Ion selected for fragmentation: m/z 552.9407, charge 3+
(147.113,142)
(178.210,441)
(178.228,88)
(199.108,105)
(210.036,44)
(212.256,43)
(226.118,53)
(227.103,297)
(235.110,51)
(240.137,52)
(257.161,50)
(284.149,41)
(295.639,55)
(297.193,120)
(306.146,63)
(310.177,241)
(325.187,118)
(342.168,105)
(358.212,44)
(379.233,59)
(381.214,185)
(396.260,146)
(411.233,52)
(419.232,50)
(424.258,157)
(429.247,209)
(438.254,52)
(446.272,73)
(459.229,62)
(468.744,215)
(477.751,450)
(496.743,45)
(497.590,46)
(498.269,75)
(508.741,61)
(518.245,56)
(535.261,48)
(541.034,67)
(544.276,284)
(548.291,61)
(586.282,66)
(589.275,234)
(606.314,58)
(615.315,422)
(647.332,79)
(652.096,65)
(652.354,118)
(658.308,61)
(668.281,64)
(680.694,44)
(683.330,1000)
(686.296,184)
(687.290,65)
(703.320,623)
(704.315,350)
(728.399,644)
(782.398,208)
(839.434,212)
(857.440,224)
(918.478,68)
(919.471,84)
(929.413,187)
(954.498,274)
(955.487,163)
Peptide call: KQTAC[Carbamidomethyl]NPEIAYAYK
Match confidence: 99%
Elemental formula: C73H113N19O23S | Calculated mass: 1655.7977 Da | Precursor mass error: +1.5 ppm | Intensity explained: 54% | Species: Macaca mulatta | Neutral mass: 1655.800 Da
Peak assignments:
728.399	y6
703.320	b6
477.751	y8(2+)
615.315	y5
227.103	internal PE
544.276	y4
954.498	y8
310.177	y2
589.275	b5
857.440	y7
468.744	y8-H2O(2+)
839.434	y7-H2O
429.247	b4
929.413	b8
381.214	y3
686.296	b6-NH3
147.113	y1
199.108	internal PE-CO
306.146	internal AYA
240.137	b2-NH3
411.233	b4-H2O
235.110	internal AY
419.232	internal IAYA
257.161	b2
358.212	b3

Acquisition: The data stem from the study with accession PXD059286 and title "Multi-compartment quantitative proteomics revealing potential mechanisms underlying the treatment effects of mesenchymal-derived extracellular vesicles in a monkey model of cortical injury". Organism(s): Macaca mulatta. High Select depletion of abundant plasma proteins, detergent-cocktail extraction, precipitation and on-pellet trypsin digestion (SEPOD); nano-LC on 65 cm CSH C18 column, 180 min gradient, Orbitrap Fusion Lumos DDA, 240k MS1, HCD MS2 in Orbitrap. The peptides come from proteins digested with trypsin. Recorded with HCD fragmentation (instrument: Orbitrap Fusion Lumos).